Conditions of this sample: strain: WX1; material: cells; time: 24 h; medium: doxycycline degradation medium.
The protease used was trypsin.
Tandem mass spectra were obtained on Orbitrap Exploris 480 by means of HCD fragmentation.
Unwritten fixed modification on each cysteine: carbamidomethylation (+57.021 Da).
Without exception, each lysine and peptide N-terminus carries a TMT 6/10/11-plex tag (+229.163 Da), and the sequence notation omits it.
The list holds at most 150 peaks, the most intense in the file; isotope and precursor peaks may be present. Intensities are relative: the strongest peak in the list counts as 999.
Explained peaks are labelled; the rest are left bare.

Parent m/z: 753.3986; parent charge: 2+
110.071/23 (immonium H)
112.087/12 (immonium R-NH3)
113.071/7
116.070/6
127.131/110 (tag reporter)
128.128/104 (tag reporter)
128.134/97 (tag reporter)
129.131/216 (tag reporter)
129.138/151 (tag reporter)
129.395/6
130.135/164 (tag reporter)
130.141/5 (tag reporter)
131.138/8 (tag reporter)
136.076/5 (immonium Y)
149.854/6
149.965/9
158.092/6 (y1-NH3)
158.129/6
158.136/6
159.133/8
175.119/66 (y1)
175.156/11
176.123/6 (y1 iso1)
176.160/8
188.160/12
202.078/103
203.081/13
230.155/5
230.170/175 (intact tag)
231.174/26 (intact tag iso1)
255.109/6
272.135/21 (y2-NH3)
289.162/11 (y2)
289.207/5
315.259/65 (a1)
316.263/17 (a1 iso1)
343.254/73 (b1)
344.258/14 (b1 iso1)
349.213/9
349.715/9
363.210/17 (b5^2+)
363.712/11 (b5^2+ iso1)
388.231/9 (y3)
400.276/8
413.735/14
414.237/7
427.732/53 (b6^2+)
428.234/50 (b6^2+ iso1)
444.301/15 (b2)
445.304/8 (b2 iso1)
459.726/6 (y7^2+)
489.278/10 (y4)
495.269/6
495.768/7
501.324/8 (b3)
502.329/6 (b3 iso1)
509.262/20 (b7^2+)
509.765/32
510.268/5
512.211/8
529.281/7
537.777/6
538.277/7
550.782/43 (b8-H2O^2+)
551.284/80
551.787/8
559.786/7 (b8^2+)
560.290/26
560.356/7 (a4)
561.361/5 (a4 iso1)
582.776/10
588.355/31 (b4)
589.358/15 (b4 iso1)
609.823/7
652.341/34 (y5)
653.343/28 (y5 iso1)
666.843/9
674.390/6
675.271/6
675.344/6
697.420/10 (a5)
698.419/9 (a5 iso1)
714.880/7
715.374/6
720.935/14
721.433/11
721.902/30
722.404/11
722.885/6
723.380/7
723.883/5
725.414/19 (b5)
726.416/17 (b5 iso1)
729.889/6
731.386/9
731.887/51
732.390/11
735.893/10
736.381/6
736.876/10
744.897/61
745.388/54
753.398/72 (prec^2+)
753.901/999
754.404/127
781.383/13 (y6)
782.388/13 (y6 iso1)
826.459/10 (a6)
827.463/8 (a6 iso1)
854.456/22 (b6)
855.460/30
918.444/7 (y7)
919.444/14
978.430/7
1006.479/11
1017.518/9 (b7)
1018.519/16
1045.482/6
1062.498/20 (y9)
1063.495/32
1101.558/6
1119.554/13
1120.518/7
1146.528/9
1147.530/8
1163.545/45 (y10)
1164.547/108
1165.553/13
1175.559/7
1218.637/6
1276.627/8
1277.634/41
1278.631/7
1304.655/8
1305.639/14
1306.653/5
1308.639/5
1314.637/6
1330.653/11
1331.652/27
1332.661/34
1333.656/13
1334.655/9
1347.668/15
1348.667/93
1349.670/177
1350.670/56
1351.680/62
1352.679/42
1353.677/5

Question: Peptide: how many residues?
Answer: Length: 11 residues.

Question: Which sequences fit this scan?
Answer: ITGSHEYTVNR (0.99)

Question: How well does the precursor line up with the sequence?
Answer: Taking 753.3991 as the calculated m/z, the error equals -0.7 ppm.

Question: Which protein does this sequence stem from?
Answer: PRTase ComF-like (EG352_19435, A0AAD1DXT6, Chryseobacterium indologenes), residues 148 to 158; number of other genes with the same peptide: 1.

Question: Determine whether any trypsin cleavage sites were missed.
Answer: No, none.

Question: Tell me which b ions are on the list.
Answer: b1, b2, b3, b4, b5, b6, b7 and b8.